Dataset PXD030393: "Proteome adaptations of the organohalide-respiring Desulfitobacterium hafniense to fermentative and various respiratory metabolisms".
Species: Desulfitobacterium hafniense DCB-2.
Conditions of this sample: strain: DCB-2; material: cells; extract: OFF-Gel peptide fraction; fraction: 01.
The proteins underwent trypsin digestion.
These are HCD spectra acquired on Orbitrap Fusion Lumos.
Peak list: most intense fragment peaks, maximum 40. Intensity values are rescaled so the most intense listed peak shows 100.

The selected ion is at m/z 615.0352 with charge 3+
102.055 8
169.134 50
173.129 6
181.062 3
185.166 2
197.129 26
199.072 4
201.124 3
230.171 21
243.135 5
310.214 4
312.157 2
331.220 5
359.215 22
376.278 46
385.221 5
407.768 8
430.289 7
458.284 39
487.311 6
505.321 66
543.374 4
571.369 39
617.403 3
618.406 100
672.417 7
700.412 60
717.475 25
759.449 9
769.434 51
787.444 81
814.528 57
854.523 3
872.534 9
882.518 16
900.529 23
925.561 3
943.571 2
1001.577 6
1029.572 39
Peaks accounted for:
m/z 376.278: y1
m/z 505.321: y2
m/z 618.406: y3
m/z 717.475: y4
m/z 814.528: y5
m/z 407.768: y5^2
m/z 943.571: y6
m/z 359.215: b1
m/z 458.284: b2
m/z 571.369: b3
m/z 700.412: b4
m/z 787.444: b5
m/z 900.529: b6
m/z 1029.572: b7
m/z 487.311: y2-H2O
m/z 925.561: y6-H2O
m/z 769.434: b5-H2O
m/z 882.518: b6-H2O
m/z 331.220: a1
m/z 430.289: a2
m/z 543.374: a3
m/z 672.417: a4
m/z 759.449: a5
m/z 872.534: a6
m/z 1001.577: a7
m/z 169.134: int. PV-CO
m/z 173.129: int. SL-CO
m/z 197.129: int. PV
m/z 201.124: int. SL
m/z 243.135: int. LE
m/z 310.214: int. PVL
m/z 102.055: immonium E
m/z 230.171: intact tag
Leading candidate: (+229.16)-EVLESLEPVLEK(+229.16), very high, 99%
Monoisotopic mass: 1842.0756 Da | Explained intensity: 97% | Protein's organism: Desulfitobacterium hafniense | Precursor neutral mass: 1842.084 Da